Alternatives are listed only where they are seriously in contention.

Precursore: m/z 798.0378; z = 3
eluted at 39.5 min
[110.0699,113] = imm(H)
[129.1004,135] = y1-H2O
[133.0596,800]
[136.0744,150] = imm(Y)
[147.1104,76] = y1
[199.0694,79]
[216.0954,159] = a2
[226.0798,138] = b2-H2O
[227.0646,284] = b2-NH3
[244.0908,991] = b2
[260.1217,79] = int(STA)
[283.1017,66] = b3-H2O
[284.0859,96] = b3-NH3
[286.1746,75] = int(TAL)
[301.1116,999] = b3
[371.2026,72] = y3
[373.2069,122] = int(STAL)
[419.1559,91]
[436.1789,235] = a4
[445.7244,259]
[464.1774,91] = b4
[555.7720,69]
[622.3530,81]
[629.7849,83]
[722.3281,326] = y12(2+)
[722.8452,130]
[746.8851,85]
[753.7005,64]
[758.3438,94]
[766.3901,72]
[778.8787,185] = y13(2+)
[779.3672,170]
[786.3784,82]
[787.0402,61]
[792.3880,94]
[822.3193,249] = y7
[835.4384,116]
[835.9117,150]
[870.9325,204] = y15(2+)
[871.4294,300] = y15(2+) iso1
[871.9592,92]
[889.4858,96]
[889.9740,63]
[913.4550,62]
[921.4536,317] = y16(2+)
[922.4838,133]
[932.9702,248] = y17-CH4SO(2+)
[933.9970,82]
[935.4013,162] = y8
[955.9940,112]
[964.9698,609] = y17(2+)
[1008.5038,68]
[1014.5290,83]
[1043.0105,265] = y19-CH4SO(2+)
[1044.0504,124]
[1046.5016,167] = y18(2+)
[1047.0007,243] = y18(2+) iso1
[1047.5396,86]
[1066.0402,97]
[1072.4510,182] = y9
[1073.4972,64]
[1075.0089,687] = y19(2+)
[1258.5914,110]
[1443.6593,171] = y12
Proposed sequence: DQGYSTALIGKWHLGM(+15.99)SC(+57.02)HSK (0.99)
Molecular formula: C103H158N30O32S2
Mass error: -7.7 ppm
Explained intensity: 68%
Bond coverage: 12 of 20
Protein match: Steryl-sulfatase (STS, P08842)
Residues: 124-144
Precursor neutral mass: 2391.092 Da
Residues whose order the peaks leave open: D1-Q2, A7-L8, G10-W12, G15-C18, H19-S20

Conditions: The biological source of the sample is Homo sapiens. Digestion enzyme: trypsin. Ions fragmented via HCD.